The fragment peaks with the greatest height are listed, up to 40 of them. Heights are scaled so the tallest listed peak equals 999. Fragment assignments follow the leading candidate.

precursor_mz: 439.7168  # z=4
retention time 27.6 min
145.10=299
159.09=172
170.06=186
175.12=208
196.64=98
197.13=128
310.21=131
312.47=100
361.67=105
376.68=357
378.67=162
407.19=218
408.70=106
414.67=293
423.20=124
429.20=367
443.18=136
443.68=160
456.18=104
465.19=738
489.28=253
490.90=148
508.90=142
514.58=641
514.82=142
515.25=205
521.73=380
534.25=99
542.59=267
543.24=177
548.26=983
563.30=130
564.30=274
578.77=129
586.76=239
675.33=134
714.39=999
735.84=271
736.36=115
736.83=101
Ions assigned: 175.12 y1+, 197.13 b2-H2O+, 489.28 y4+, 543.24 y9++, 586.76 y10++, 714.39 y6+, 735.84 y13++
Proposed peptide: LTAANISFADPQSNIR + a calcium ion in place of two protons (+37.947 Da) (site open) [0.40]
Observed mass: 1754.838 Da

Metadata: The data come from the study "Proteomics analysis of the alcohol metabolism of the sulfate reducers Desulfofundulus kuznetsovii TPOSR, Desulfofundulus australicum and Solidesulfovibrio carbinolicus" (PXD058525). The sample: material: cells; genotype: wild type; treatment: electron donor: ethanol; dose: 20 mM; medium: sulfate basal medium with cobalt and vitamin B12; time: mid-exponential phase. Digestion was done with trypsin. Recorded with HCD fragmentation (instrument: Orbitrap Exploris 480).